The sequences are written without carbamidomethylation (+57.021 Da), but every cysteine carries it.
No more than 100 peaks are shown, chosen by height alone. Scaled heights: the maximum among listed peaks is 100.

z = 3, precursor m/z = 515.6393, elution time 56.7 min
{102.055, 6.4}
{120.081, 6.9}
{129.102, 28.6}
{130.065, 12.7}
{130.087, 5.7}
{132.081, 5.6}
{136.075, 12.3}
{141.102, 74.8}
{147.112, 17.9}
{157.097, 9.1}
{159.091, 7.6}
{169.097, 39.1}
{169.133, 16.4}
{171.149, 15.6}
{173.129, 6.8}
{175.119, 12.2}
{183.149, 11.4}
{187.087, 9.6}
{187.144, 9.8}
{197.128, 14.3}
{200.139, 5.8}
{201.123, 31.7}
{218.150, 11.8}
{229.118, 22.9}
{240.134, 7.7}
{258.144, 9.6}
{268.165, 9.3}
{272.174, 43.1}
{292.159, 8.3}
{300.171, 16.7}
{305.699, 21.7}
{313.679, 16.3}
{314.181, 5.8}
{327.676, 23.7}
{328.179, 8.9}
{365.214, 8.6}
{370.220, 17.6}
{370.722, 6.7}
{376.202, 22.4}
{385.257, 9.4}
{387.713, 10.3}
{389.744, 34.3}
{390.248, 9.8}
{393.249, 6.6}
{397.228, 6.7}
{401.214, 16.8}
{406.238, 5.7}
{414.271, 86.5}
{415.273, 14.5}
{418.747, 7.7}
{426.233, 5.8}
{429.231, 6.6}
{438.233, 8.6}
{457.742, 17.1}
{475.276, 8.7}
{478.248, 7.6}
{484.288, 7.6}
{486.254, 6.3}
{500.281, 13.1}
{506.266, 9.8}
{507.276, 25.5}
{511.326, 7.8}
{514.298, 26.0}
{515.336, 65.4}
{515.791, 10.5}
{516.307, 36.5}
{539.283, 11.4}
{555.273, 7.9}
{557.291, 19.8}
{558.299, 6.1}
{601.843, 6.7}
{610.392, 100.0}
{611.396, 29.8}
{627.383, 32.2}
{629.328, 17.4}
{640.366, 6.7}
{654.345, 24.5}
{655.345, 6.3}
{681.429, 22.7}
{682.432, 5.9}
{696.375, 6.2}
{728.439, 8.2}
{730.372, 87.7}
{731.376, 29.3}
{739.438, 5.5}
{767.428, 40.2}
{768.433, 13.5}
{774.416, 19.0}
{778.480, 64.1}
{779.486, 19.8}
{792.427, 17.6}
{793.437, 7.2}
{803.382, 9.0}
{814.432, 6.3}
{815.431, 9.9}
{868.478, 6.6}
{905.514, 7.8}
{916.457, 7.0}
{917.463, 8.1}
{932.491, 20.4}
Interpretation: VEEKAPIPAPVPVAK (confidence 0.99)
Mods: none; Calculated monoisotopic mass: 1543.8974 Da; Precursor mass error: -0.8 ppm; Bond coverage: 10 of 14; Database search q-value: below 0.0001; Protein match: Transcription termination factor Rho (rho, A0A412YG08)
Marked peaks:
102.055: E immonium
129.102: y_1-H2O
130.087: y_1-NH3
147.112: y_1
200.139: y_2-H2O
201.123: a_2
218.150: y_2
229.118: b_2
268.165: int(APV)
305.699: y_6++
327.676: b_6++
328.179: b_6++ iso1
389.744: y_8++
390.248: y_8++ iso1
393.249: int(PVPV)
414.271: y_4
415.273: y_4 iso1
426.233: int(EKAP)
486.254: b_4
539.283: b_5-H2O
557.291: b_5
558.299: b_5 iso1
610.392: y_6
611.396: y_6 iso1
654.345: b_6
655.345: b_6 iso1
681.429: y_7
682.432: y_7 iso1
739.438: a_7
767.428: b_7
768.433: b_7 iso1
778.480: y_8
779.486: y_8 iso1
Probable second peptide in the scan: VGTM[+15.9949]IEIPR, 2+, precursor 516.28. Ions: b_2 157.097, y_1 175.119, b_3 258.144, y_2 272.174, y_3 385.257, y_4 514.298, y_5 627.383, y_6 774.416, y_8 932.491

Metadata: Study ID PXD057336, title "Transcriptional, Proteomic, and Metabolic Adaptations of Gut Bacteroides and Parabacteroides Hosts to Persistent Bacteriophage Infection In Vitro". Cleavage enzyme: trypsin. Instrument = Orbitrap Exploris 480; fragmentation = HCD.